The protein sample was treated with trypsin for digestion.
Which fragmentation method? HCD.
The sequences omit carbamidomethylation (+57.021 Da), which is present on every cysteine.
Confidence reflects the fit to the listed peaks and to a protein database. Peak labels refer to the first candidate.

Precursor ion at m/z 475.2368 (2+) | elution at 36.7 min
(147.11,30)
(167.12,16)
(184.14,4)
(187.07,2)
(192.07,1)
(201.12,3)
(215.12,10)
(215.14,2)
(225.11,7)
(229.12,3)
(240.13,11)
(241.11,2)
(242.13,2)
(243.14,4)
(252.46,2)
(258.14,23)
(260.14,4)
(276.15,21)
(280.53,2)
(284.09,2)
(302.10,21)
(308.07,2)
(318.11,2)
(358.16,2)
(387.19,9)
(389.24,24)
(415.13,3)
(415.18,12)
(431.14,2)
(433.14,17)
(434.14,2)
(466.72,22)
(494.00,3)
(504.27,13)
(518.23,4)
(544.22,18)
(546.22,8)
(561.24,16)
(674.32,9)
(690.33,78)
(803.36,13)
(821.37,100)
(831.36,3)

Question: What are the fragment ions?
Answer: 147.11 y1, 276.15 y2, 389.24 y3, 504.27 y4, 690.33 y6, 821.37 y7, 260.14 b2, 561.24 b5, 674.32 b6, 803.36 b7, 258.14 y2-H2O, 242.13 b2-H2O, 466.72 parent-NH3++, 187.07 int GE, 201.12 int DL-CO, 215.14 int LE-CO, 229.12 int DL, 243.14 int LE, 302.10 int GED, 318.11 int MGE, 358.16 int EDL, 415.18 int GEDL, 433.14 int MGED

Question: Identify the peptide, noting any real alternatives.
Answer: KMGEDLEK [confident]